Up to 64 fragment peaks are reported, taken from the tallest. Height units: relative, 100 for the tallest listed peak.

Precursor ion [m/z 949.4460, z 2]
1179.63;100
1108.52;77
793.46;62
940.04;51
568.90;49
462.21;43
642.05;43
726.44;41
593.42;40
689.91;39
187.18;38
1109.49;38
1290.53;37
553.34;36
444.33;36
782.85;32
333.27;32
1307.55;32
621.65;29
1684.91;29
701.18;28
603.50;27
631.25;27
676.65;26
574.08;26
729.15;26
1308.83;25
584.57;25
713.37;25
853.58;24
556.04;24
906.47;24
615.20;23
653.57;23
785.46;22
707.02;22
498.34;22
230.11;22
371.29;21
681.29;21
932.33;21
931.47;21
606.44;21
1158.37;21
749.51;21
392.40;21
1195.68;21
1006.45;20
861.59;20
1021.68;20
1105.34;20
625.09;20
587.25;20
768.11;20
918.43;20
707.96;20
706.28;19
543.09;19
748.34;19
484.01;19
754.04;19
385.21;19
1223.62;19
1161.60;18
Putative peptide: TLDNFQASDLSLMEGEK
Confidence in the match: 99%
Elemental formula: C80H128N20O31S
Bond coverage: 11 of 16
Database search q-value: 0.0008
Residues the ladder does not order: T1-N4, G15-K17
Ions assigned:
1179.63;100 [y11]
1108.52;77 [y10]
793.46;62 [y7]
940.04;51 [parent-H2O^2]
568.90;49 [unassigned]
462.21;43 [y4]
642.05;43 [unassigned]
726.44;41 [unassigned]
593.42;40 [y5]
689.91;39 [unassigned]
187.18;38 [a2]
1109.49;38 [y10+i]
1290.53;37 [unassigned]
553.34;36 [unassigned]
444.33;36 [b4]
782.85;32 [unassigned]
333.27;32 [y3]
1307.55;32 [y12]
621.65;29 [unassigned]
1684.91;29 [unassigned]
701.18;28 [unassigned]
603.50;27 [unassigned]
631.25;27 [unassigned]
676.65;26 [unassigned]
574.08;26 [unassigned]
729.15;26 [unassigned]
1308.83;25 [unassigned]
584.57;25 [unassigned]
713.37;25 [unassigned]
853.58;24 [unassigned]
556.04;24 [unassigned]
906.47;24 [y8]
615.20;23 [unassigned]
653.57;23 [unassigned]
785.46;22 [unassigned]
707.02;22 [unassigned]
498.34;22 [unassigned]
230.11;22 [unassigned]
371.29;21 [unassigned]
681.29;21 [unassigned]
932.33;21 [unassigned]
931.47;21 [unassigned]
606.44;21 [unassigned]
1158.37;21 [unassigned]
749.51;21 [unassigned]
392.40;21 [unassigned]
1195.68;21 [unassigned]
1006.45;20 [unassigned]
861.59;20 [unassigned]
1021.68;20 [y9]
1105.34;20 [b10]
625.09;20 [unassigned]
587.25;20 [unassigned]
768.11;20 [unassigned]
918.43;20 [unassigned]
707.96;20 [unassigned]
706.28;19 [y6]
543.09;19 [unassigned]
748.34;19 [unassigned]
484.01;19 [unassigned]
754.04;19 [unassigned]
385.21;19 [unassigned]
1223.62;19 [unassigned]
1161.60;18 [y11-H2O]

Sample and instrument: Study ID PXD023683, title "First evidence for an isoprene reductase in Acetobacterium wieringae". Conditions of this sample: organism: enrichment culture (Acetobacterium wieringae and Comamonas sp.); material: cells; medium: H2/bicarbonate minimal medium; treatment: isoprene; time: 10 days. Digestion protease: trypsin. These are HCD spectra acquired on Orbitrap Fusion Lumos. Expect fragment mass errors of up to 0.5 m/z.